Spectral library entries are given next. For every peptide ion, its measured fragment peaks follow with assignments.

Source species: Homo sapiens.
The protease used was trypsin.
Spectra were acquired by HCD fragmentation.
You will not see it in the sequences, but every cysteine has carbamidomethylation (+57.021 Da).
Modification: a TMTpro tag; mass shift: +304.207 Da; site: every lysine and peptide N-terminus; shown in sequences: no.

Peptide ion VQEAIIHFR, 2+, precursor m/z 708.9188
mz: 110.071 height: 58 annotation: Imm-H
mz: 120.081 height: 86 annotation: Imm-F
mz: 136.076 height: 100
mz: 175.119 height: 33 annotation: y_1
mz: 214.082 height: 10
mz: 230.171 height: 20
mz: 232.178 height: 8
mz: 233.180 height: 10
mz: 305.215 height: 29 annotation: intact tag
mz: 322.187 height: 6 annotation: y_2
mz: 345.710 height: 14
mz: 366.714 height: 6
mz: 376.253 height: 11
mz: 376.285 height: 12 annotation: a_1
mz: 388.289 height: 8
mz: 404.284 height: 19 annotation: b_1
mz: 414.731 height: 9
mz: 418.300 height: 33
mz: 442.220 height: 19 annotation: y_3-NH3
mz: 442.276 height: 6
mz: 448.717 height: 8
mz: 451.321 height: 33
mz: 452.251 height: 9
mz: 459.246 height: 12 annotation: y_3
mz: 477.751 height: 6
mz: 486.759 height: 10
mz: 494.220 height: 7
mz: 505.333 height: 13
mz: 553.331 height: 8
mz: 572.328 height: 8 annotation: y_4
mz: 633.389 height: 21 annotation: a_3
mz: 661.386 height: 15 annotation: b_3
mz: 690.411 height: 23
mz: 691.395 height: 11
mz: 700.405 height: 7 annotation: p-NH3++
mz: 732.422 height: 21 annotation: b_4
mz: 756.449 height: 24 annotation: y_6
mz: 759.434 height: 8
mz: 777.444 height: 22
mz: 845.506 height: 29 annotation: b_5
mz: 854.507 height: 7
mz: 864.476 height: 6
mz: 921.497 height: 13
mz: 958.594 height: 16 annotation: b_6
mz: 980.529 height: 7
mz: 990.518 height: 53
mz: 996.527 height: 6 annotation: y_8-NH3
mz: 1008.529 height: 33
mz: 1013.551 height: 18 annotation: y_8
mz: 1143.603 height: 8
mz: 1153.583 height: 6
mz: 1171.595 height: 8
mz: 1184.655 height: 6
mz: 1187.668 height: 6
mz: 1238.657 height: 13
mz: 1242.679 height: 8
mz: 1243.677 height: 8
mz: 1244.684 height: 10
mz: 1254.689 height: 22
mz: 1255.689 height: 65
mz: 1256.688 height: 70
mz: 1259.700 height: 44
mz: 1260.703 height: 55
mz: 1261.707 height: 62
Reliability: 0.99

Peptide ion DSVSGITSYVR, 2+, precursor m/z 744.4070
mz: 110.071 height: 14
mz: 112.087 height: 4 annotation: Imm-R-NH3
mz: 116.070 height: 4
mz: 118.731 height: 4
mz: 136.075 height: 23 annotation: Imm-Y
mz: 142.097 height: 4
mz: 148.077 height: 4
mz: 158.092 height: 8 annotation: y_1-NH3
mz: 169.133 height: 4
mz: 175.118 height: 52 annotation: y_1
mz: 230.171 height: 14
mz: 233.180 height: 4
mz: 257.160 height: 9 annotation: y_2-NH3
mz: 274.186 height: 5 annotation: y_2
mz: 305.215 height: 9 annotation: intact tag
mz: 366.697 height: 5
mz: 420.245 height: 19 annotation: b_1
mz: 434.255 height: 4
mz: 437.249 height: 5 annotation: y_3
mz: 451.320 height: 7
mz: 473.761 height: 6
mz: 507.273 height: 10 annotation: b_2
mz: 524.281 height: 7 annotation: y_4
mz: 548.374 height: 10
mz: 578.349 height: 4 annotation: a_3
mz: 606.344 height: 12 annotation: b_3
mz: 625.327 height: 7 annotation: y_5
mz: 645.408 height: 4
mz: 693.373 height: 10 annotation: b_4
mz: 735.395 height: 8 annotation: p-H2O++
mz: 750.394 height: 28 annotation: b_5
mz: 795.436 height: 9 annotation: y_7
mz: 835.482 height: 5 annotation: a_6
mz: 863.479 height: 14 annotation: b_6
mz: 882.464 height: 15 annotation: y_8
mz: 920.521 height: 4
mz: 964.524 height: 7 annotation: b_7
mz: 981.535 height: 8 annotation: y_9
mz: 1024.556 height: 4
mz: 1033.547 height: 9 annotation: b_8-H2O
mz: 1050.554 height: 6 annotation: y_10-H2O
mz: 1051.552 height: 9 annotation: b_8
mz: 1068.564 height: 87 annotation: y_10
mz: 1183.592 height: 7
mz: 1196.605 height: 4 annotation: b_9-H2O
mz: 1256.640 height: 4
mz: 1258.638 height: 9
mz: 1288.656 height: 4
mz: 1297.648 height: 4
mz: 1308.645 height: 5
mz: 1309.639 height: 14
mz: 1312.651 height: 10
mz: 1313.655 height: 15
mz: 1314.654 height: 18
mz: 1315.659 height: 20
mz: 1325.664 height: 19
mz: 1326.662 height: 48
mz: 1327.662 height: 68
mz: 1330.672 height: 67
mz: 1331.675 height: 82
mz: 1332.678 height: 100
mz: 1356.661 height: 4
mz: 1358.668 height: 6
mz: 1360.678 height: 6
Reliability: 0.99

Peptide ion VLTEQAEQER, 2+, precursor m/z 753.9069
mz: 112.087 height: 3 annotation: Imm-R-NH3
mz: 116.071 height: 5
mz: 149.632 height: 3
mz: 150.078 height: 4
mz: 150.189 height: 5
mz: 150.301 height: 3
mz: 158.092 height: 8 annotation: y_1-NH3
mz: 175.119 height: 40 annotation: y_1
mz: 230.171 height: 10
mz: 240.098 height: 6
mz: 258.108 height: 7
mz: 287.135 height: 4 annotation: y_2-NH3
mz: 304.161 height: 4 annotation: y_2
mz: 305.215 height: 16 annotation: intact tag
mz: 329.145 height: 4 annotation: EQA internal
mz: 365.227 height: 3
mz: 376.289 height: 16 annotation: a_1
mz: 397.183 height: 4
mz: 404.284 height: 33 annotation: b_1
mz: 415.192 height: 6 annotation: y_3-NH3
mz: 432.220 height: 23 annotation: y_3
mz: 451.319 height: 6
mz: 517.367 height: 19 annotation: b_2
mz: 561.261 height: 4 annotation: y_4
mz: 564.314 height: 6
mz: 600.405 height: 3 annotation: b_3-H2O
mz: 618.416 height: 12 annotation: b_3
mz: 632.299 height: 8 annotation: y_5
mz: 742.347 height: 4 annotation: y_6-H2O
mz: 743.333 height: 5 annotation: y_6-NH3
mz: 747.457 height: 16 annotation: b_4
mz: 760.356 height: 22 annotation: y_6
mz: 875.515 height: 12 annotation: b_5
mz: 889.395 height: 7 annotation: y_7
mz: 946.549 height: 8 annotation: b_6
mz: 990.446 height: 18 annotation: y_8
mz: 1075.595 height: 10 annotation: b_7
mz: 1086.509 height: 3 annotation: y_9-NH3
mz: 1103.530 height: 35 annotation: y_9
mz: 1202.597 height: 8
mz: 1274.633 height: 4
mz: 1275.631 height: 4
mz: 1277.642 height: 11
mz: 1302.643 height: 4
mz: 1305.653 height: 3
mz: 1306.657 height: 4
mz: 1308.663 height: 4
mz: 1327.655 height: 4
mz: 1328.651 height: 8
mz: 1329.643 height: 9
mz: 1331.655 height: 7
mz: 1332.661 height: 13
mz: 1333.661 height: 13
mz: 1334.663 height: 15
mz: 1344.671 height: 20
mz: 1345.670 height: 55
mz: 1346.669 height: 68
mz: 1349.679 height: 67
mz: 1350.682 height: 85
mz: 1351.686 height: 100
mz: 1374.657 height: 3
mz: 1375.669 height: 3
mz: 1377.676 height: 6
mz: 1378.674 height: 6
Reliability: 0.99

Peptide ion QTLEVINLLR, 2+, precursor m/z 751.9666
mz: 110.071 height: 23
mz: 116.071 height: 4
mz: 120.081 height: 16
mz: 136.076 height: 7
mz: 149.200 height: 5
mz: 158.092 height: 6 annotation: y_1-NH3
mz: 175.119 height: 57 annotation: y_1
mz: 228.134 height: 6
mz: 230.171 height: 19
mz: 232.178 height: 5
mz: 233.180 height: 8
mz: 271.177 height: 8 annotation: y_2-NH3
mz: 288.203 height: 5 annotation: y_2
mz: 305.215 height: 15 annotation: intact tag
mz: 388.290 height: 5
mz: 388.728 height: 6
mz: 401.287 height: 6 annotation: y_3
mz: 405.280 height: 5 annotation: a_1
mz: 433.274 height: 15 annotation: b_1
mz: 438.262 height: 7
mz: 440.285 height: 5 annotation: VINL internal
mz: 443.250 height: 4 annotation: TLEV internal
mz: 451.321 height: 36
mz: 468.279 height: 8
mz: 498.303 height: 8 annotation: y_4-NH3
mz: 515.331 height: 7 annotation: y_4
mz: 534.322 height: 10 annotation: b_2
mz: 564.405 height: 12
mz: 628.412 height: 6 annotation: y_5
mz: 639.323 height: 7
mz: 639.389 height: 9
mz: 647.404 height: 9 annotation: b_3
mz: 724.406 height: 4
mz: 727.481 height: 24 annotation: y_6
mz: 734.474 height: 10
mz: 743.459 height: 6 annotation: p-NH3++
mz: 776.448 height: 39 annotation: b_4
mz: 856.525 height: 10 annotation: y_7
mz: 875.517 height: 28 annotation: b_5
mz: 969.608 height: 11 annotation: y_8
mz: 988.601 height: 10 annotation: b_6
mz: 1035.566 height: 6
mz: 1070.656 height: 20 annotation: y_9
mz: 1102.648 height: 10 annotation: b_7
mz: 1198.724 height: 6
mz: 1270.753 height: 7
mz: 1273.760 height: 9
mz: 1298.756 height: 4
mz: 1323.780 height: 5
mz: 1324.771 height: 14
mz: 1327.778 height: 5
mz: 1328.782 height: 9
mz: 1329.786 height: 10
mz: 1330.783 height: 11
mz: 1340.792 height: 28
mz: 1341.792 height: 73
mz: 1342.790 height: 100
mz: 1345.801 height: 50
mz: 1346.803 height: 66
mz: 1347.807 height: 75
mz: 1370.795 height: 5
mz: 1371.782 height: 5
mz: 1373.797 height: 5
mz: 1374.801 height: 5
Reliability: 0.99

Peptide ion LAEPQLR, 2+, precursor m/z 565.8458
mz: 112.087 height: 4 annotation: Imm-R-NH3
mz: 115.087 height: 14
mz: 116.071 height: 4
mz: 156.113 height: 4
mz: 158.092 height: 11 annotation: y_1-NH3
mz: 175.119 height: 43 annotation: y_1
mz: 198.124 height: 5
mz: 209.092 height: 3
mz: 226.119 height: 30
mz: 227.749 height: 3
mz: 230.172 height: 7
mz: 233.182 height: 3
mz: 271.177 height: 9 annotation: y_2-NH3
mz: 288.204 height: 6 annotation: y_2
mz: 294.181 height: 3
mz: 305.216 height: 8 annotation: intact tag
mz: 337.150 height: 6
mz: 339.203 height: 12 annotation: PQL internal
mz: 381.222 height: 3
mz: 382.207 height: 2
mz: 390.306 height: 7 annotation: a_1
mz: 399.235 height: 4 annotation: y_3-NH3
mz: 418.300 height: 18 annotation: b_1
mz: 433.274 height: 4
mz: 436.257 height: 2
mz: 451.321 height: 6
mz: 453.282 height: 5
mz: 461.250 height: 2
mz: 471.291 height: 3
mz: 478.276 height: 3
mz: 479.260 height: 11
mz: 489.337 height: 19 annotation: b_2
mz: 496.287 height: 35 annotation: y_4-NH3
mz: 513.314 height: 100 annotation: y_4
mz: 546.358 height: 5
mz: 590.384 height: 9 annotation: a_3
mz: 618.379 height: 61 annotation: b_3
mz: 642.354 height: 3 annotation: y_5
mz: 680.398 height: 2
mz: 713.393 height: 14 annotation: y_6
mz: 715.431 height: 3 annotation: b_4
mz: 732.457 height: 3
mz: 815.493 height: 3 annotation: a_5
mz: 826.479 height: 6
mz: 843.490 height: 14 annotation: b_5
mz: 880.486 height: 3
mz: 898.510 height: 5
mz: 901.521 height: 7
mz: 951.533 height: 4
mz: 952.523 height: 14
mz: 955.528 height: 5
mz: 956.531 height: 8
mz: 958.539 height: 8
mz: 968.551 height: 29
mz: 969.549 height: 83
mz: 970.548 height: 97
mz: 973.559 height: 51
mz: 975.565 height: 58
mz: 996.544 height: 2
mz: 997.543 height: 4
mz: 998.549 height: 4
mz: 1001.552 height: 4
mz: 1003.560 height: 3
mz: 1004.560 height: 3
Reliability: 0.99